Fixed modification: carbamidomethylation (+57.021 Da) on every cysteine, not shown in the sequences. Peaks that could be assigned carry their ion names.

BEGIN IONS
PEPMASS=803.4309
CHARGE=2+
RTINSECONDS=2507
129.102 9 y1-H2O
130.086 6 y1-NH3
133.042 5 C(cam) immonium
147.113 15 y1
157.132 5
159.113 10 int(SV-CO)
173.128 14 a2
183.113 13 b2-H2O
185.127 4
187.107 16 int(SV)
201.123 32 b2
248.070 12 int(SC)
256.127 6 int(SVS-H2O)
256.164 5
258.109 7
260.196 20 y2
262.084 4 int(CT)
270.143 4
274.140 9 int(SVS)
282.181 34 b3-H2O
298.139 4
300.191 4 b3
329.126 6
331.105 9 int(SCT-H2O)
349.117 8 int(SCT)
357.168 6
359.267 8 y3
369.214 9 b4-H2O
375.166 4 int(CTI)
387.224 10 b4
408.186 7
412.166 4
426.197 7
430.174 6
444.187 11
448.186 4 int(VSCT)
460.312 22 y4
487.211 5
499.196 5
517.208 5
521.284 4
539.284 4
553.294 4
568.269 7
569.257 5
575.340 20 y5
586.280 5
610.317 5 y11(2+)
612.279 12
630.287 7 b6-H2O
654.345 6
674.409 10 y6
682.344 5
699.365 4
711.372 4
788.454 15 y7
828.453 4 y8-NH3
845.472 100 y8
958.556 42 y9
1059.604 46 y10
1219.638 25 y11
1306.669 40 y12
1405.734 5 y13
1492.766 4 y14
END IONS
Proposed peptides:
- ISVSCTIGNVDTVLK: very high, 99%
Mods: only the fixed ones
Formula: C68H120N18O24S
Monoisotopic mass: 1604.8444 Da
Cleavages seen: 14 of 14
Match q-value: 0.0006
Observed mass: 1604.847 Da
Specificity: one end was not made by the enzyme
Residues the ladder does not order: none

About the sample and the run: Conditions of this sample: run type: standard; material: synthetic tryptic peptide pool. MS/MS on Orbitrap Fusion ETD, fragmentation by HCD. The sample consists of synthetic peptides.